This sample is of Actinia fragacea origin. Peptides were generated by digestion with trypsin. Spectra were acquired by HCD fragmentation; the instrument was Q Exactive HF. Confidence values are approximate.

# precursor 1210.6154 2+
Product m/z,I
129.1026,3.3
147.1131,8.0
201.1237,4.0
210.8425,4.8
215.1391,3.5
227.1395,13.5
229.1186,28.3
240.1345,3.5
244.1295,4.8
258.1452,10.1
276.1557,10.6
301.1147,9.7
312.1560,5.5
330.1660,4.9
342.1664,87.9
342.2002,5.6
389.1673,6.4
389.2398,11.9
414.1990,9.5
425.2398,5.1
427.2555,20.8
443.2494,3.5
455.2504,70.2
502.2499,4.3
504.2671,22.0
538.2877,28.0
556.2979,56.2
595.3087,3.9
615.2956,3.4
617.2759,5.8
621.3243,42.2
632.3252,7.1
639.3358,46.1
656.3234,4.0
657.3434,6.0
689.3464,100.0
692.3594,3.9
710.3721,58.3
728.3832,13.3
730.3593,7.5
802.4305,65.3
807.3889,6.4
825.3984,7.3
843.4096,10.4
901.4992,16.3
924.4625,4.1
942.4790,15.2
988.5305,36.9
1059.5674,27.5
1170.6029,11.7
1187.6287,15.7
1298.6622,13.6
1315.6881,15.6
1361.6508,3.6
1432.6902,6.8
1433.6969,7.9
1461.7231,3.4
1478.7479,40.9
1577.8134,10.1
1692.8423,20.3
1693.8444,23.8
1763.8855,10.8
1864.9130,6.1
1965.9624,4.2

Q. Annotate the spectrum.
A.
  147.11 y1
  276.16 y2
  389.24 y3
  504.27 y4
  632.33 y5
  689.35 y6
  802.43 y7
  901.50 y8
  988.53 y9
  1059.57 y10
  1187.63 y11
  1315.69 y12
  1478.75 y13
  1577.81 y14
  1692.84 y15
  1763.89 y16
  1864.91 y17
  1965.96 y18
  227.14 b2
  342.17 b3
  455.25 b4
  556.30 b5
  657.34 b6
  728.38 b7
  843.41 b8
  942.48 b9
  1361.65 b12
  1432.69 b13
  129.10 y1-H2O
  258.15 y2-H2O
  615.30 y5-NH3
  1170.60 y11-NH3
  1298.66 y12-NH3
  1461.72 y13-NH3
  538.29 b5-H2O
  639.34 b6-H2O
  710.37 b7-H2O
  825.40 b8-H2O
  924.46 b9-H2O
  427.26 a4
  201.12 int(LD-CO)
  215.14 int(LT)
  229.12 int(LD)
  301.11 int(GQD)
  312.16 int(DLT-H2O)
  330.17 int(DLT)
  342.20 int(LDL)
  389.17 int(TTAD)
  414.20 int(IGQD)
  443.25 int(LDLT)
  1433.70 b13 M+1
  1693.84 y15 M+1

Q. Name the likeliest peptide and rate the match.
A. (+42.01)-ALDLTTADVYQQASVIGQDIEK (0.99)

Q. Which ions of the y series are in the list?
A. y1, y2, y3, y4, y5, y6, y7, y8, y9, y10, y11, y12, y13, y14, y15, y16, y17 and y18.

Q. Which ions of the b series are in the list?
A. b2, b3, b4, b5, b6, b7, b8, b9, b12 and b13.

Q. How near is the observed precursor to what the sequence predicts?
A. With a calculated m/z of 1210.6132, the error comes to +1.8 ppm.

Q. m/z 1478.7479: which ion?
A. The peak at m/z 1478.7479 comes from y13, that is, the last 13 residues (YQQASVIGQDIEK), charge 1+.